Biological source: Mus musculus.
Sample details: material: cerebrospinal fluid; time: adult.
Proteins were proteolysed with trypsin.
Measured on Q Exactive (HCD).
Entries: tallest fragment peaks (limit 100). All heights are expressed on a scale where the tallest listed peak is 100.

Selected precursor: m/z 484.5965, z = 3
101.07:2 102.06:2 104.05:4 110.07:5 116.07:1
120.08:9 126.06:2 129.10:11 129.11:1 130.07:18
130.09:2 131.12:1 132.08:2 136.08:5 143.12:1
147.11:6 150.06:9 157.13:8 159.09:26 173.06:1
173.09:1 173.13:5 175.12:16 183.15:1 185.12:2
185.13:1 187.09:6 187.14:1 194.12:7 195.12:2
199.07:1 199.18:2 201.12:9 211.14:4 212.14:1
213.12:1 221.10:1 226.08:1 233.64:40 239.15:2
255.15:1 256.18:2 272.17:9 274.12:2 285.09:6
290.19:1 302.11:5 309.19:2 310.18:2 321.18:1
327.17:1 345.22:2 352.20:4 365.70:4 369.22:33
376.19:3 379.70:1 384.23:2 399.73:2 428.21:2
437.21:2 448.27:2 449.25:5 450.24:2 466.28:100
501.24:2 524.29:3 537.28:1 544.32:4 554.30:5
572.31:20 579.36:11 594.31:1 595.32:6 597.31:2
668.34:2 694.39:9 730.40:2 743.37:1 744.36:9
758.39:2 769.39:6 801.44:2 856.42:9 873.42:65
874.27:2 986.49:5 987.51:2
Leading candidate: VRGATSWDLPPPR
Probability correct: 0.99
Modifications: none | Molecular formula: C65H102N20O18 | Calculated mass: 1450.7681 Da | Mass error: -0.3 ppm | Intensity explained: 67% | Observed mass: 1450.768 Da | Specificity: one end was not made by the enzyme | Order not fixed by the main ion series: V1-R2, G3-A4, T5-S6
Fragment assignments: b2-NH3++ (120.08), imm. W (159.09), int(AT) (173.09), y1 (175.12), int(LP-CO) (183.15), y3++ (185.12), int(LP) (211.14), y4++ (233.64), b2-NH3 (239.15), y2-NH3 (255.15), b2 (256.18), y2 (272.17), int(SW) (274.12), y5++ (290.19), int(WD) (302.11), y3-NH3 (352.20), y3 (369.22), b7++ (379.70), b4 (384.23), b8-H2O++ (428.21), b8++ (437.21), y4-H2O (448.27), y4-NH3 (449.25), y4 (466.28), a6 (544.32), b6-H2O (554.30), b6 (572.31), y5 (579.36), y12-NH3++ (668.34), y6 (694.39), a7 (730.40), b7 (758.39), b8 (873.42)